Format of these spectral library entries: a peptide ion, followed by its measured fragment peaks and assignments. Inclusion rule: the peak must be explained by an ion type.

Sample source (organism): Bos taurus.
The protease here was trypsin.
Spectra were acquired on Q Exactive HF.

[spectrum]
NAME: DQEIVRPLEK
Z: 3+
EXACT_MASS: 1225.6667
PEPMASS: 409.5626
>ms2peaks
(86.0967, 1.00) imm(L/I)
(88.0395, 0.36) a1
(101.0710, 0.05) imm(Q)
(102.0551, 0.11) imm(E)
(129.1020, 0.45) y1-18
(130.0862, 0.27) y1-17
(147.1125, 0.41) y1
(185.1645, 0.45) int(IV-28)
(213.1587, 0.11) int(IV)
(215.1388, 0.13) int(EI-28)
(226.0819, 0.05) b2-18
(227.0654, 0.10) b2-17
(243.1327, 0.05) int(EI)
(244.0921, 0.20) b2
(258.1445, 0.07) y2-18
(321.6996, 0.20) y5^2+
(371.2347, 0.33) y6^2+
(427.7753, 0.28) y7^2+
(483.2916, 0.19) y8-18^2+
(486.2889, 0.10) y4
(492.2987, 0.23) y8^2+
(547.8104, 0.13) y9-17^2+
(642.3926, 0.07) y5
(741.4606, 0.10) y6
Est. probability: 99%

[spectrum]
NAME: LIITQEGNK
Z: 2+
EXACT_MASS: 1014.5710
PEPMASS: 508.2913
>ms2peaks
(74.0604, 0.02) imm(T)
(84.0448, 0.03) imm(E-18)
(84.0812, 0.08) imm(K-17)
(86.0967, 1.00) imm(L/I)
(101.0711, 0.02) imm(Q)
(102.0553, 0.03) imm(E)
(129.1021, 0.13) y1-18
(130.0860, 0.04) y1-17
(147.1127, 0.14) y1
(187.1438, 0.02) int(IT-28)
(197.1278, 0.03) int(IT-18)
(199.1801, 0.69) a2
(215.1381, 0.04) int(IT)
(227.1752, 0.27) b2
(230.1136, 0.03) int(TQ)
(244.1282, 0.04) y2-17
(261.1556, 0.02) y2
(318.1771, 0.06) y3
(395.2055, 0.02) y7^2+
(447.2208, 0.05) y4
(558.2512, 0.03) y5-17
(575.2762, 0.04) y5
(676.3246, 0.15) y6
(771.3927, 0.02) y7-18
(789.4076, 0.27) y7
(902.4925, 0.02) y8
Est. probability: 99%

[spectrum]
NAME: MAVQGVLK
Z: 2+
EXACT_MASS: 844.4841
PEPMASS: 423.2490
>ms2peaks
(72.0813, 0.74) imm(V)
(84.0445, 0.12) imm(Q-17)
(84.0812, 0.18) imm(K-17)
(86.0967, 1.00) imm(L/I)
(104.0531, 0.53) imm(M)
(129.1023, 0.30) y1-18
(130.0859, 0.12) y1-17
(147.1130, 0.28) y1
(157.0978, 0.07) int(GV)
(175.0901, 0.27) a2
(200.1402, 0.10) int(VQ-28)
(203.0847, 0.22) b2
(228.1337, 0.11) int(VQ)
(260.1967, 0.09) y2
(285.1543, 0.08) int(VQG)
(416.2847, 0.08) y4
(544.3425, 0.09) y5
(643.4145, 0.14) y6
(714.4472, 0.13) y7
Est. probability: 99%

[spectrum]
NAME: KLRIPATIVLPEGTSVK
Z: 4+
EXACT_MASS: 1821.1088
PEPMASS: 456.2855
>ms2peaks
(129.1021, 0.28) y1-18
(130.0859, 0.13) y1-17
(147.1132, 0.25) y1
(185.1646, 0.10) int(IV-28)
(199.1069, 0.14) int(PE-28)
(213.1600, 0.05) int(IV)
(227.1017, 0.09) int(PE)
(333.2134, 0.06) y3
(350.1880, 0.07) y7-18^2+
(359.1929, 0.72) y7^2+
(381.7533, 0.09) b7-18^2+
(390.7574, 0.16) b7^2+
(438.2967, 0.16) b8-18^2+
(438.7927, 0.13) b8-17^2+
(447.3003, 1.00) b8^2+
(487.8251, 0.07) b9-18^2+
(491.2830, 0.40) y5
(496.8340, 0.54) b9^2+
(553.3795, 0.07) b10^2+
(602.3178, 0.15) y6-18
(620.3235, 0.30) y6
(717.3758, 0.72) y7
(762.5005, 0.07) b7-18
(780.5070, 0.18) b7
(865.5959, 0.06) a8
(893.5867, 0.37) b8
(992.6617, 0.13) b9
Est. probability: 99%